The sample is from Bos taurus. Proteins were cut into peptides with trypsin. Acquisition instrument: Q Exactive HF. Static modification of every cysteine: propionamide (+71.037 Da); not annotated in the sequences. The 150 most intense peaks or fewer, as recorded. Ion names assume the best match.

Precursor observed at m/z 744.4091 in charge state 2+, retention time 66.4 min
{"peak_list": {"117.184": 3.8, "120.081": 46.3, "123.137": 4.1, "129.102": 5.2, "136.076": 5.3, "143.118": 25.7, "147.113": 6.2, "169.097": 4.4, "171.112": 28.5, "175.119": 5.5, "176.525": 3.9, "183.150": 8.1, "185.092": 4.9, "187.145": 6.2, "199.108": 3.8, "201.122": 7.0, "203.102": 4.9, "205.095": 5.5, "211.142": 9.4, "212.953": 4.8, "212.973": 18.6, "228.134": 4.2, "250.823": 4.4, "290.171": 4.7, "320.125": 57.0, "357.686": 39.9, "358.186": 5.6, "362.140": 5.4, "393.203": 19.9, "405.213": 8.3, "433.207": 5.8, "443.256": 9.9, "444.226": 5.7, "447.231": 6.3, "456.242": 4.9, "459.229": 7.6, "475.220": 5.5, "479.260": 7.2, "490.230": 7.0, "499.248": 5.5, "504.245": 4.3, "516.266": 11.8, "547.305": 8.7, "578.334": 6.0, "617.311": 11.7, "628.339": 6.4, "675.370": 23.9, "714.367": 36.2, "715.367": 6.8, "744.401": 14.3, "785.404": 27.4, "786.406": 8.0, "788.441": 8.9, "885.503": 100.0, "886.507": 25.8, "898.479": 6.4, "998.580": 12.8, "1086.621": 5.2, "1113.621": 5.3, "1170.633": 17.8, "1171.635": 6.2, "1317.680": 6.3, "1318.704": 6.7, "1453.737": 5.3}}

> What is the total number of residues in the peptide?
The peptide has 15 residues.

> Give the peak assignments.
- y1 +K, 147.11
- y2 +E(+14.02), 290.17
- y5 +GTV, 547.31
- y7 +GA, 675.37
- y8 +L, 788.44
- y9 +P, 885.50
- y9(2+), 443.26
- y10 +L, 998.58
- y11 +D, 1113.62
- y12 +G, 1170.63
- b2 +AV, 171.11
- b5 +FGD, 490.23
- y1-H2O, 129.10
- a2, 143.12
- int(LP-CO), 183.15
- int(TV), 201.12
- int(FG), 205.10
- int(LP), 211.14
- int(FGD), 320.13
- int(FGDL), 433.21
- F immonium, 120.08
- y9 isotope, 886.51
- y12 isotope, 1171.64

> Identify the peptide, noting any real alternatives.
- AVFGDLPLGAGTVE(+14.02)K (fairly high, 90%)

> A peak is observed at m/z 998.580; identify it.
m/z 998.580 is assigned as y10, that is, the last 10 residues (LPLGAGTVEK), charge 1+.

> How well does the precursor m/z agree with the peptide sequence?
Since the calculated m/z is 744.4088, the error works out to +0.3 ppm.